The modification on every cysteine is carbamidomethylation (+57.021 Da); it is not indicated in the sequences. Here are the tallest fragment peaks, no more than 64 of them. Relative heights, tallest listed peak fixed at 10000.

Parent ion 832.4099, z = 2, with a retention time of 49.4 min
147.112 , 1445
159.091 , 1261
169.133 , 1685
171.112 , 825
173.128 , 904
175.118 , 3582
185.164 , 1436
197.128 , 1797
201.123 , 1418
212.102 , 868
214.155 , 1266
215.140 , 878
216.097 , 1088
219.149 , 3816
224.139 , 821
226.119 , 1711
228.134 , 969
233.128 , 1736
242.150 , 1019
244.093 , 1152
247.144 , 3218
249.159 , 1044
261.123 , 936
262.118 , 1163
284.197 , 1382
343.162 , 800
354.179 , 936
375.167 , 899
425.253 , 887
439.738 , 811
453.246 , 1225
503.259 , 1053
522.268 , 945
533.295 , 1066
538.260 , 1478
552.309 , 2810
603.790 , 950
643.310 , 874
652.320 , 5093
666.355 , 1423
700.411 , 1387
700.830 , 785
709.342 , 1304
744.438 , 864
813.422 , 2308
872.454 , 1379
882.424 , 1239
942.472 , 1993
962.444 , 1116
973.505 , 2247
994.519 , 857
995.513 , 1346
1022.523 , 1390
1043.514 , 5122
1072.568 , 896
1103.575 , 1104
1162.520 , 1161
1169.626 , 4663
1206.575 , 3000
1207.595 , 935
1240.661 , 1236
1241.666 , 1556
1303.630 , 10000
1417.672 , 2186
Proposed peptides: {"VFNPYTEFKEFSR": "99%"}
Chemical formula: C79H110N18O22 | Theoretical neutral mass: 1662.8042 Da | Precursor error: +0.6 ppm | Share of listed intensity explained: 48%
Ion assignments:
147.112 , 1445 unknown
159.091 , 1261 unknown
169.133 , 1685 unknown
171.112 , 825 unknown
173.128 , 904 unknown
175.118 , 3582 y1
185.164 , 1436 unknown
197.128 , 1797 unknown
201.123 , 1418 unknown
212.102 , 868 internal-NP
214.155 , 1266 unknown
215.140 , 878 unknown
216.097 , 1088 unknown
219.149 , 3816 a2
224.139 , 821 unknown
226.119 , 1711 unknown
228.134 , 969 unknown
233.128 , 1736 internal-PY-CO
242.150 , 1019 unknown
244.093 , 1152 unknown
247.144 , 3218 b2
249.159 , 1044 unknown
261.123 , 936 internal-PY
262.118 , 1163 internal-FN
284.197 , 1382 unknown
343.162 , 800 unknown
354.179 , 936 unknown
375.167 , 899 internal-NPY
425.253 , 887 unknown
439.738 , 811 unknown
453.246 , 1225 unknown
503.259 , 1053 unknown
522.268 , 945 unknown
533.295 , 1066 unknown
538.260 , 1478 y4
552.309 , 2810 unknown
603.790 , 950 y9++
643.310 , 874 y10-H2O++
652.320 , 5093 y10++
666.355 , 1423 y5
700.411 , 1387 unknown
700.830 , 785 y11-NH3++
709.342 , 1304 y11++
744.438 , 864 unknown
813.422 , 2308 y6
872.454 , 1379 unknown
882.424 , 1239 unknown
942.472 , 1993 y7
962.444 , 1116 unknown
973.505 , 2247 unknown
994.519 , 857 unknown
995.513 , 1346 unknown
1022.523 , 1390 unknown
1043.514 , 5122 y8
1072.568 , 896 unknown
1103.575 , 1104 unknown
1162.520 , 1161 unknown
1169.626 , 4663 unknown
1206.575 , 3000 y9
1207.595 , 935 unknown
1240.661 , 1236 unknown
1241.666 , 1556 unknown
1303.630 , 10000 y10
1417.672 , 2186 y11

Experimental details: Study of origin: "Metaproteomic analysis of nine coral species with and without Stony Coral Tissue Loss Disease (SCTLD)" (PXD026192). Sample details: organism: Meandrina meandrites; material: coral nubbin (tissue with skeleton). For digestion, trypsin was used. Data acquired on Orbitrap Fusion Lumos.